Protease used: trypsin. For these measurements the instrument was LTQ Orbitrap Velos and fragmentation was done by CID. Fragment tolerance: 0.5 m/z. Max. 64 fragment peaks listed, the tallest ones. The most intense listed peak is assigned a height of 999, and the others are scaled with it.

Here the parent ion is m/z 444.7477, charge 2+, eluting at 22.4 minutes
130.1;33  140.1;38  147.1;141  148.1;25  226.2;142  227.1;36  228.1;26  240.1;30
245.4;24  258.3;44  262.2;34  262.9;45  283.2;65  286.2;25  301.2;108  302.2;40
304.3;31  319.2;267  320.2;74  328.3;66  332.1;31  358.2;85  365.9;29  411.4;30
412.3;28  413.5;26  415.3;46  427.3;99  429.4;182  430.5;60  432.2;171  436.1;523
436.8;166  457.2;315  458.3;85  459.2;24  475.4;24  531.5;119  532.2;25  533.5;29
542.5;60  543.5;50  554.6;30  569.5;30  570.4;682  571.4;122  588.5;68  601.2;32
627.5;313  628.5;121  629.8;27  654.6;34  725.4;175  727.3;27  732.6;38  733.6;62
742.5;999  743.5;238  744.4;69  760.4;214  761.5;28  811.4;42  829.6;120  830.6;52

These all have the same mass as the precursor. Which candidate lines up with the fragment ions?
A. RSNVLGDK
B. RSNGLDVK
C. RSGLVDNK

Option A: RSNVLGDK. b and y ions that find a matching peak: 12 for A, 6 for B and 7 for C.

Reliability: 0.99
Fragment matches:
y1 147.1
b2-H2O 226.2
y2 262.2
y3-H2O 301.2
y3 319.2
b3 358.2
y4-NH3 415.3
y4 432.2
prec-H2O(2+) 436.1
b4 457.2
b4 isotope 458.3
y5 531.5
b5 570.4
b5 isotope 571.4
b6 627.5
b6 isotope 628.5
b7-NH3 725.4
b7 742.5
b7 isotope 743.5